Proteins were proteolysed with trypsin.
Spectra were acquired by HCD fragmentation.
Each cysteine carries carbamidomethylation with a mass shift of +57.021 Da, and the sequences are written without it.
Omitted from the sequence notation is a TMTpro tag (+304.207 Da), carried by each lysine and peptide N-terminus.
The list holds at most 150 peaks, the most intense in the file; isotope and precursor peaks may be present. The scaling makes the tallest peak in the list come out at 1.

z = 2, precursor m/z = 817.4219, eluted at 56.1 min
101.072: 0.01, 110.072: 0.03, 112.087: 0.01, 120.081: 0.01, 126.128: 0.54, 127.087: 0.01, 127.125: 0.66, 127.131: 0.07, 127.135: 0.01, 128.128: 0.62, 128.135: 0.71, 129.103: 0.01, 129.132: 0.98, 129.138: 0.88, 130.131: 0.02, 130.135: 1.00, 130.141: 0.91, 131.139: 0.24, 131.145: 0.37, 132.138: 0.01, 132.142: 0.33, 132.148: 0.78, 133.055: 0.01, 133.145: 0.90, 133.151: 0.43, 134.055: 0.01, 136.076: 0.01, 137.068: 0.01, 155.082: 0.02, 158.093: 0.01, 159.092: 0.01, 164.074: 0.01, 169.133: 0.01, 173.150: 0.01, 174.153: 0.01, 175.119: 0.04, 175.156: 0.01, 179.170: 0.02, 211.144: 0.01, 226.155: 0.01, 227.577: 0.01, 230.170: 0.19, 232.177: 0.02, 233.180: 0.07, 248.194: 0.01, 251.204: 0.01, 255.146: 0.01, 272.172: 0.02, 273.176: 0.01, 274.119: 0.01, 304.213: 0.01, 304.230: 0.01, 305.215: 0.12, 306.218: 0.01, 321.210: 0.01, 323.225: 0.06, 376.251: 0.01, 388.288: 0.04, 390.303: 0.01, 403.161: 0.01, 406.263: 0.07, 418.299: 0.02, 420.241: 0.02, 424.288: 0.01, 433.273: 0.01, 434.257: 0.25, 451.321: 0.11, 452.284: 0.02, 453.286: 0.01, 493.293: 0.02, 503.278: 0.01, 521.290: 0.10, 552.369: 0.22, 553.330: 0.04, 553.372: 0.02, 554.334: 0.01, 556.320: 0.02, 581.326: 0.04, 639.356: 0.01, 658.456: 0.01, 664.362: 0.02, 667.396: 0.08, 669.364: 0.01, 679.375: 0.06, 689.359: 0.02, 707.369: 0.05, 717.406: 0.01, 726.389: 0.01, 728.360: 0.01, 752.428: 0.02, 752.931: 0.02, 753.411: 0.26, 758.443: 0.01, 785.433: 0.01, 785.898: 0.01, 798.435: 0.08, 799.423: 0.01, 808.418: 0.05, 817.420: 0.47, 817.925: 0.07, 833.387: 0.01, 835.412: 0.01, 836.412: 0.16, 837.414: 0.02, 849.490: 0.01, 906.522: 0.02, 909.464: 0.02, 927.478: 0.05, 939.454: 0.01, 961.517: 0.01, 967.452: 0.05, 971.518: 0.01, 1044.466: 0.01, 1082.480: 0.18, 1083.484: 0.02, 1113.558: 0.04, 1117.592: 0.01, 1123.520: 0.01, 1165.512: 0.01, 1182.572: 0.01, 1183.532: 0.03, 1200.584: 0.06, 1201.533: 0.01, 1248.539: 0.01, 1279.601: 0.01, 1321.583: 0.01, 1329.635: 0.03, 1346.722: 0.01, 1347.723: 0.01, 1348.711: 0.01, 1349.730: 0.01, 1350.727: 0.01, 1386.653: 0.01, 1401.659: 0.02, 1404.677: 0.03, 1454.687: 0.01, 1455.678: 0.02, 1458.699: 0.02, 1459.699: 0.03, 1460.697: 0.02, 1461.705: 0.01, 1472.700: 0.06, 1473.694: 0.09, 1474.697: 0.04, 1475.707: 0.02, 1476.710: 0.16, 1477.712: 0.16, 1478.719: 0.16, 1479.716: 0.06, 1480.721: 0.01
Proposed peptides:
  ESWEMDTK (confidence 99%)
Chemical formula: C59[13C]14H114N12[15N]4O23S
Monoisotopic mass: 1632.8315 Da
Cleavages seen: 7 of 7
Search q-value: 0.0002
Source protein: Peptidyl-prolyl cis-trans isomerase FKBP5 (FKBP5, Q13451)
Position in protein: 255-262
Protein's organism: Homo sapiens
Observed mass: 1632.829 Da
Order taken from the database: none
Annotation: 130.135 tag reporter | 129.132 tag reporter | 130.141 tag reporter | 133.145 tag reporter | 129.138 tag reporter | 132.148 tag reporter | 128.135 tag reporter | 127.125 tag reporter | 128.128 tag reporter | 126.128 tag reporter | 817.420 precursor++ | 133.151 tag reporter | 131.145 tag reporter | 132.142 tag reporter | 434.257 b1 | 131.139 tag reporter | 552.369 y2 | 1082.480 b6 | 836.412 b4 | 305.215 tag ion | 451.321 y1 | 521.290 b2 | 667.396 y3 | 798.435 y4 | 127.131 tag reporter | 817.925 precursor++ isotope | 406.263 a1 | 679.375 a3 | 1200.584 y7 | 967.452 b5 | 927.478 y5 | 707.369 b3 | 808.418 precursor-H2O++ | 1113.558 y6 | 1183.532 b7 | 1083.484 b6 isotope | 689.359 b3-H2O | 837.414 b4 isotope | 130.131 tag reporter | 909.464 y5-H2O | 493.293 a2 | 553.372 y2 isotope | 1165.512 b7-H2O | 403.161 int. SWE | 503.278 b2-H2O | 1182.572 y7-H2O | 127.135 tag reporter | 939.454 a5 | 306.218 tag ion isotope | 274.119 int. SW | 159.092 W immonium | 132.138 tag reporter